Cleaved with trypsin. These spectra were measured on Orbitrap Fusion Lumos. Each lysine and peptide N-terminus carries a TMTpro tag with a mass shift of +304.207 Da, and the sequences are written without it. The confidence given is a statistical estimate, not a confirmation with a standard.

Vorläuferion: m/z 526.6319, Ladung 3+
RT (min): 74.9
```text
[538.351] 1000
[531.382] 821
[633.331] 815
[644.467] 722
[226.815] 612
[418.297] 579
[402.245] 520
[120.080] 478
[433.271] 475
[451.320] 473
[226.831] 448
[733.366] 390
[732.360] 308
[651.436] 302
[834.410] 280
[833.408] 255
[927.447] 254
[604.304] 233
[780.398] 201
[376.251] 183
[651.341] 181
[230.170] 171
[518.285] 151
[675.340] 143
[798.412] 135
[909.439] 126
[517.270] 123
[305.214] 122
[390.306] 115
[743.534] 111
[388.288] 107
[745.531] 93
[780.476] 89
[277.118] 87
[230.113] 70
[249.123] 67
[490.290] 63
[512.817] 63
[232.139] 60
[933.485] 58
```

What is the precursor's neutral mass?
It comes to 1576.874 Da, via (m/z − 1.00728) × 3.

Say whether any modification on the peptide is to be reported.
Yes, it is modified: dioxidation on W3.

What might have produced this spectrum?
AGW(+31.99)FELSK (probable, 90%)

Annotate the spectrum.
y1 = 451.320, y2 = 538.351, y3 = 651.436, y4 = 780.476, b1 = 376.251, b2 = 433.271, b3 = 651.341, b4 = 798.412, b5 = 927.447, b3-H2O = 633.331, b4-H2O = 780.398, b5-H2O = 909.439, FE-CO internal = 249.123, FE internal = 277.118, imm. F = 120.080, whole tag = 305.214

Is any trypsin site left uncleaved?
Count: 0.